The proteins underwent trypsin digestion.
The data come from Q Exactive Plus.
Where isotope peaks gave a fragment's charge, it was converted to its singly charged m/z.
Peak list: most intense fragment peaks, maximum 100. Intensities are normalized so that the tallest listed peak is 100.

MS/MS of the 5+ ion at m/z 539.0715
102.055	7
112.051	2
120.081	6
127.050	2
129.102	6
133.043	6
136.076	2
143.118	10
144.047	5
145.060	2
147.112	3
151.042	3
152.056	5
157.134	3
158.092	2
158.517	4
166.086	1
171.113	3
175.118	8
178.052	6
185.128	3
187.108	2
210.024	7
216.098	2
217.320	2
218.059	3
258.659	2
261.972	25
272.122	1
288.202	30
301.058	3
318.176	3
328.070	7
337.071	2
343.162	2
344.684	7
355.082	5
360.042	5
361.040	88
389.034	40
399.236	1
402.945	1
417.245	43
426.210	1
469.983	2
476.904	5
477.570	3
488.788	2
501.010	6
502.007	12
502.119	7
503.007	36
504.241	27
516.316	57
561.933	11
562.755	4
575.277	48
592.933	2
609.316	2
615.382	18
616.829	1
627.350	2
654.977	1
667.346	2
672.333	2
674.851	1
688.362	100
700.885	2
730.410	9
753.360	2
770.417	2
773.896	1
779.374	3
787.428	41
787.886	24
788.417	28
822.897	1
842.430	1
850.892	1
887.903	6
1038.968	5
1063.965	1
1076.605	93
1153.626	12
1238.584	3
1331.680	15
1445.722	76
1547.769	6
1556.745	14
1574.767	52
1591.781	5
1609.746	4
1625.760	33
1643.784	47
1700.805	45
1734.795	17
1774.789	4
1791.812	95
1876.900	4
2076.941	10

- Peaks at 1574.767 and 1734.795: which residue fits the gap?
  The distance between the peaks is 160.028, which fits the residue mass of cysteine (C) with carbamidomethylation, 160.031.

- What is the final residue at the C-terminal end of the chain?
  Arginine (R)

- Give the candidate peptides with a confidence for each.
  {"RTTKLHVHDENNEC[+57.0215]GIGDVVEIR": "high, 99%"}

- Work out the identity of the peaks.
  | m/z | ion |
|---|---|
| 102.06 | immonium E |
| 133.04 | immonium C(cam) |
| 158.09 | y1-NH3 |
| 175.12 | y1 |
| 258.66 | y4++ |
| 272.12 | GDV internal |
| 288.20 | y2 |
| 343.16 | GIGD internal |
| 399.24 | y3-H2O |
| 417.25 | y3 |
| 516.32 | y4 |
| 609.32 | b10++ |
| 615.38 | y5 |
| 730.41 | y6 |
| 779.37 | b13-NH3++ |
| 787.43 | y7 |
| 787.89 | b13++ |
| 850.89 | y15-H2O++ |
| 887.90 | b15-NH3++ |
| 1038.97 | b18++ |
| 1331.68 | b11 |
| 1445.72 | b12 |
| 1556.75 | b13-H2O |
| 1574.77 | b13 |
| 1734.80 | b14 |
| 1774.79 | b15-NH3 |
| 1791.81 | b15 |
| 2076.94 | b18 |

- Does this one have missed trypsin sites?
  2 left uncut: after R1 and K4.

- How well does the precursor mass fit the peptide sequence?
  The calculated m/z is 539.0712, so the error is +0.6 ppm.

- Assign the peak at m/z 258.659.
  Assignment for m/z 258.659: y4++, i.e. the last 4 residues (VEIR), charge 2+.

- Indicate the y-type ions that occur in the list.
  y1, y2, y3, y4, y5, y6 and y7.